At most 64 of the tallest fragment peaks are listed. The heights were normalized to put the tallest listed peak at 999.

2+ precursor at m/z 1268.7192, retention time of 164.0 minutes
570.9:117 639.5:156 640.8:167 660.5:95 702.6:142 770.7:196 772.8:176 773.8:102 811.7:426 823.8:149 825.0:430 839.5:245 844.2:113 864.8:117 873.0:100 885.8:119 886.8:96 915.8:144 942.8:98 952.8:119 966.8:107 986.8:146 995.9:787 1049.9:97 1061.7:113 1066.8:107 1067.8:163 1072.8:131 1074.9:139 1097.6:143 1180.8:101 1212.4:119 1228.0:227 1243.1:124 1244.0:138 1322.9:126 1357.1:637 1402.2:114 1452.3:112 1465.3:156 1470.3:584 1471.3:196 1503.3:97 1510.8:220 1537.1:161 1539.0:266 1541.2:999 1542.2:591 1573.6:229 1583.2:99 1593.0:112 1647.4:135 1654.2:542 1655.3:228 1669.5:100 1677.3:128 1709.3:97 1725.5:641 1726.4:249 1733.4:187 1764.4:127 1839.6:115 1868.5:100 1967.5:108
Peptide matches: no peptide assigned
Neutral mass: 2535.424 Da

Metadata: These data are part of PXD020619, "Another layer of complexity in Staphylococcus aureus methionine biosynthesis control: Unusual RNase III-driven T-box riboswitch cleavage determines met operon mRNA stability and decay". The biological source of the sample is Staphylococcus aureus subsp. aureus str. Newman. Experimental condition: strain: Newman; material: cells; medium: chemically defined medium without methionine; treatment: methionine addition after methionine deprivation; dose: 10 mM methionine; time: 60 min after methionine addition; method: Orbitrap Elite, label-free. enzyme=trypsin. Fragment ions were generated by CID. MS2 resolution: low (0.5 m/z tolerance).